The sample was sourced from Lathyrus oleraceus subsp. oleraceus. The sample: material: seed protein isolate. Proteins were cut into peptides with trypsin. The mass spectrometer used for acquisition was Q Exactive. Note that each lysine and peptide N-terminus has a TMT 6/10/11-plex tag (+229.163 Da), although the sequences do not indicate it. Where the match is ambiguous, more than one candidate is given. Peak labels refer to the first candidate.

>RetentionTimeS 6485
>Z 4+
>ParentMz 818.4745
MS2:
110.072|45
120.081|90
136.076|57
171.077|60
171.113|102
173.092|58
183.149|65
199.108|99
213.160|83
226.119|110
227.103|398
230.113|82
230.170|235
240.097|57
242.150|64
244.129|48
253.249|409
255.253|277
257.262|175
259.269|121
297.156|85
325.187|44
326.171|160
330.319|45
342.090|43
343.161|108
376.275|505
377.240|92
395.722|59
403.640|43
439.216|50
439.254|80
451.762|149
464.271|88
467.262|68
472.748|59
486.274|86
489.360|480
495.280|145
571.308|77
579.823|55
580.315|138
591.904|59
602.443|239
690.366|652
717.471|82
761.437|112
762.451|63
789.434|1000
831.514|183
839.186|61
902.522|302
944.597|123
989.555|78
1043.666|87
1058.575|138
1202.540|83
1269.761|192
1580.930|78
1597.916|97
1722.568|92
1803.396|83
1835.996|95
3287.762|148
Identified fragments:
| m/z | ion |
|---|---|
| 120.08 | immonium F |
| 171.11 | internal VA |
| 173.09 | internal AT |
| 199.11 | internal PE-28 |
| 213.16 | internal VI |
| 226.12 | internal AAT-18 |
| 227.10 | internal PE |
| 230.11 | internal TQ |
| 230.17 | intact tag |
| 242.15 | internal VAA |
| 244.13 | internal AAT |
| 326.17 | internal PEV |
| 343.16 | internal IND |
| 376.28 | y1 |
| 377.24 | b1 |
| 439.25 | internal PEVI |
| 464.27 | b2 |
| 489.36 | y2 |
| 602.44 | y3 |
| 690.37 | b4 |
| 717.47 | y4 |
| 761.44 | a5 |
| 789.43 | b5 |
| 831.51 | y5 |
| 902.52 | b6 |
| 944.60 | y6 |
| 989.56 | b7 |
| 1043.67 | y7 |
| 1058.58 | b8-18 |
| 1269.76 | y9 |
ID: FSPEVISSTQVAATAVALPEVINDILK
Probability correct: 99%
Mods: only the fixed ones
Elemental formula: C143[13C]8H250N32[15N]2O45
Monoisotopic mass: 3269.8528 Da
Mass error: +4.9 ppm
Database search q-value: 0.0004
Species: Pisum sativum
Precursor neutral mass: 3269.869 Da
Order taken from the database: P3-E4, S8-L18, P19-E20